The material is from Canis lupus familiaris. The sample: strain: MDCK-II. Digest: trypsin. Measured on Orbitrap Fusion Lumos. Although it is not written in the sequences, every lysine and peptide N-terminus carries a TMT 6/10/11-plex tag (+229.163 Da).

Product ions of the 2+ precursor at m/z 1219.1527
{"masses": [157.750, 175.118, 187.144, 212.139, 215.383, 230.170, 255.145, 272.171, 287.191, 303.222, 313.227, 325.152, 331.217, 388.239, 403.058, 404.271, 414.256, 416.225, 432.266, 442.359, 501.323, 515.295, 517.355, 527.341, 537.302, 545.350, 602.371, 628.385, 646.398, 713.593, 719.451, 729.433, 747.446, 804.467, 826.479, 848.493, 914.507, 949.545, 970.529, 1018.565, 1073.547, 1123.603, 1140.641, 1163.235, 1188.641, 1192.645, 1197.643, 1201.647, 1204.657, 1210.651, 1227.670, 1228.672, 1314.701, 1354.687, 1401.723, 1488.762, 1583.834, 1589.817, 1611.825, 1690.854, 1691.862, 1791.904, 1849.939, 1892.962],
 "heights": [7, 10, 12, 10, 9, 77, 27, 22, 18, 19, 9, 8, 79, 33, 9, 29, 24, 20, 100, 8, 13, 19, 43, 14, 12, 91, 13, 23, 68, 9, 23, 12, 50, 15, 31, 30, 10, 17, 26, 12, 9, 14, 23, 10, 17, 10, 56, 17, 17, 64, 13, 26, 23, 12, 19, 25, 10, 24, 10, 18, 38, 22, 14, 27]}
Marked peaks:
mz,ion
175.118,y1 +R
272.171,y2 +P
416.225,y4 +GS
515.295,y5 +V
628.385,y6 +I
729.433,y7 +T
826.479,y8 +P
970.529,y10 +GS
1140.641,y12 +GL
1227.670,y13 +S
1314.701,y14 +S
1401.723,y15 +S
1488.762,y16 +S
1589.817,y17 +T
1690.854,y18 +T
1791.904,y19 +T
1892.962,y20 +T
331.217,b1 +T
432.266,b2 +T
545.350,b3 +I
646.398,b4 +T
747.446,b5 +T
848.493,b6 +T
949.545,b7 +T
1123.603,b9 +SS
1210.651,b10 +S
1354.687,b12 +SG
1611.825,b15 +LGS
255.145,y2-NH3
414.256,b2-H2O
527.341,b3-H2O
1018.565,b8-H2O
1192.645,b10-H2O
303.222,a1
404.271,a2
517.355,a3
719.451,a5
1583.834,a15
230.170,intact tag
Peptide matches:
1) TTITTTTSSSSGLGSPTIVGSPR | 99%
Modified residues: only the fixed ones; Elemental formula: C99[13C]4H178N27[15N]O39; Calculated monoisotopic mass: 2436.2911 Da; Backbone bonds with an ion: 20 of 22; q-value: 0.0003; Source protein: Myeloid associated differentiation marker (MYADM, J9NYK7)